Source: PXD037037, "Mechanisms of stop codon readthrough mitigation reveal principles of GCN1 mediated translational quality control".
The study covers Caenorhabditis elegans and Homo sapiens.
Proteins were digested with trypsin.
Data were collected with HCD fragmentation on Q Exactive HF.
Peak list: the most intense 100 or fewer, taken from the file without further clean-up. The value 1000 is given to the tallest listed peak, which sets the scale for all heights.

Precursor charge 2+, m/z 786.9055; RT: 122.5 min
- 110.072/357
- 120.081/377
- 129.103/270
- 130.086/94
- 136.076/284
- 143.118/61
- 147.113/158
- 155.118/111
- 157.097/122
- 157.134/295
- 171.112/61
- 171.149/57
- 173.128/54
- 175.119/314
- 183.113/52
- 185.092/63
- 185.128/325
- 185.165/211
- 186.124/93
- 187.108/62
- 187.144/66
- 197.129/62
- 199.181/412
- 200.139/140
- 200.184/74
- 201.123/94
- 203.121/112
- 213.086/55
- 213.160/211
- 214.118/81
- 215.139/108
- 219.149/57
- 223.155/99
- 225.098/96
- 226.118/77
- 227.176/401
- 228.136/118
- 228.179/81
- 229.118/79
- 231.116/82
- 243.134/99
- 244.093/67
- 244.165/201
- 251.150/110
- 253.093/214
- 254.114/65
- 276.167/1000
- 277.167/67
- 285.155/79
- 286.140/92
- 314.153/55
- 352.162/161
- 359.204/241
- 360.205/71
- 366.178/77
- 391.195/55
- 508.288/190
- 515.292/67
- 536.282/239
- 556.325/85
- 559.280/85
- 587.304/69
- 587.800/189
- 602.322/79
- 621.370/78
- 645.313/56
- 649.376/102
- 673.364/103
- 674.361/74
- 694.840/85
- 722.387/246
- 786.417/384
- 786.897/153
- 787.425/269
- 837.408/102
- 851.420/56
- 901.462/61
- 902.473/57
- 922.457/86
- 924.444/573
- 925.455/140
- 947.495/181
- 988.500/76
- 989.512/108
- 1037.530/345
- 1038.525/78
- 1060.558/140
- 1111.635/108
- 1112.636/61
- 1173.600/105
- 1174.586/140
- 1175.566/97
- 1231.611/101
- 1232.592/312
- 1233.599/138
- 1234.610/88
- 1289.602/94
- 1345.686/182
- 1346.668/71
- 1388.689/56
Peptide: AIVDHISDAFLDTR
Estimated confidence: 0.99
Elemental formula: C69H109N19O23; Intensity explained: 40%; Protein match: Alpha-catenin-like protein hmp-1 (hmp-1, P90947); Protein's organism: Caenorhabditis elegans
Ions assigned: 110.072 imm. H, 120.081 imm. F, 157.134 a2, 175.119 y1, 185.128 b2, 276.167 y2, 277.167 y2 iso1, 352.162 internal-VDH, 366.178 internal-DHI, 391.195 y3, 508.288 a5, 536.282 b5, 587.800 y10++, 621.370 a6, 645.313 y11++, 649.376 b6, 694.840 y12++, 722.387 y6, 837.408 y7, 851.420 b8, 922.457 b9, 924.444 y8, 925.455 y8 iso1, 1037.530 y9, 1038.525 y9 iso1, 1174.586 y10, 1289.602 y11, 1388.689 y12